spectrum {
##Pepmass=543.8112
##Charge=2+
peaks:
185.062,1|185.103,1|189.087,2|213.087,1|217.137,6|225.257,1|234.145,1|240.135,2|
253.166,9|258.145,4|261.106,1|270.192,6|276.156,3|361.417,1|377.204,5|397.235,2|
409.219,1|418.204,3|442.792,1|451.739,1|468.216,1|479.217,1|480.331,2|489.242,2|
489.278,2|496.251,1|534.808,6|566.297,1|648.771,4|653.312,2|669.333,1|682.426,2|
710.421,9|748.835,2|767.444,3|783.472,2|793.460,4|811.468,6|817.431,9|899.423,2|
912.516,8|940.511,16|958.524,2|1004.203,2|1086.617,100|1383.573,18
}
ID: IRPLTETEK
Confidence: very strong
Modifications: none; Elemental formula: C47H83N13O16; Calculated monoisotopic mass: 1085.6081 Da; Error: -0.2 ppm; Explained intensity: 74%; Bond coverage: 5 of 8; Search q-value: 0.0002; Observed mass: 1085.608 Da; Order not shown by the fragments: I1-R2, P3-L4, T5-E6
Labelled peaks:
m/z 253.166: b2-NH3
m/z 258.145: y2-H2O
m/z 270.192: b2
m/z 276.156: y2
m/z 377.204: y3
m/z 397.235: b7-H2O^2
m/z 409.219: y7^2
m/z 480.331: b4
m/z 534.808: prec-H2O^2
m/z 682.426: a6
m/z 710.421: b6
m/z 783.472: a7
m/z 793.460: b7-H2O
m/z 811.468: b7
m/z 817.431: y7
m/z 912.516: a8
m/z 940.511: b8
m/z 1086.617: prec

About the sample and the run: This sample is of Saccharomyces cerevisiae origin. The sample: material: affinity pull-down eluate. Digested with trypsin. Which instrument? Orbitrap Fusion Lumos. Processing: isotope clusters collapsed and converted to charge 1; other peaks left as measured.